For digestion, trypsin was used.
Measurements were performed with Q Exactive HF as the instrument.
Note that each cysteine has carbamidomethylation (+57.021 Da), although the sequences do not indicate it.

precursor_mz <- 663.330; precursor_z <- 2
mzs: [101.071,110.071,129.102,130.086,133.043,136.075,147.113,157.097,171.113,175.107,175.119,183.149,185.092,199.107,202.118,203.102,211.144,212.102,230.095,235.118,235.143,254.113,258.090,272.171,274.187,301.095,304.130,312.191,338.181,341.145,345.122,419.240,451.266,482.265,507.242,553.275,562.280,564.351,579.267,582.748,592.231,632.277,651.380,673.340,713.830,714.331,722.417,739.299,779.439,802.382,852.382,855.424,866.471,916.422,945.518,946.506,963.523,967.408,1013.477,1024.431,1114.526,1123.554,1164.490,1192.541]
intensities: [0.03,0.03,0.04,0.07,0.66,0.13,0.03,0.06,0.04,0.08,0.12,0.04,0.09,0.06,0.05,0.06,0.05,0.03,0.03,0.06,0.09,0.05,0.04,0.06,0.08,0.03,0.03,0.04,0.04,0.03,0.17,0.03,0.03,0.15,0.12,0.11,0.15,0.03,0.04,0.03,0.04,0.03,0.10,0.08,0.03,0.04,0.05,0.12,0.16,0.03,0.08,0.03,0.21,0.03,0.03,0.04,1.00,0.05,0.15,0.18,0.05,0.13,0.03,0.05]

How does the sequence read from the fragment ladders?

A precursor at m/z 663.330 with charge 2+ means a neutral mass of 1324.645 Da.

Beginning at water plus a proton (19.018), read the y ions from the C-terminus:
y1 175.119: +156.101 = R
y2 338.181: +163.062 = Y
y3 451.266: +113.085 = L/I
y4 564.351: +113.085 = L/I
y5 651.380: +87.029 = S
y6 722.417: +71.037 = A
y7 779.439: +57.022 = G
y8 866.471: +87.032 = S
y9 963.523: +97.052 = P
y10 1123.554: +160.031 = C(+57.02)
Between the last y ion and the whole peptide (MH+): 202.10 = a mass that would fit T + T

Together the steps give [202.10]CPSGASLLYR, with each open stretch written as its mass. Leu and Ile weigh the same, so both are written L.

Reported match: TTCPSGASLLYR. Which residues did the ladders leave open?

202.10 = TT (calculated 202.095)
Whole peptide: calculated 1324.645 Da, measured 1324.645.

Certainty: 0.99
Ion assignments:
133.043,immonium C(cam)
136.075,immonium Y
175.107,a2
175.119,y1
185.092,b2-18
203.102,b2
230.095,int(CP-28)
258.090,int(CP)
338.181,y2
345.122,b3-18
451.266,y3
482.265,y9^2
553.275,y10-18^2
562.280,y10^2
564.351,y4
651.380,y5
722.417,y6
779.439,y7
866.471,y8
945.518,y9-18
963.523,y9
1123.554,y10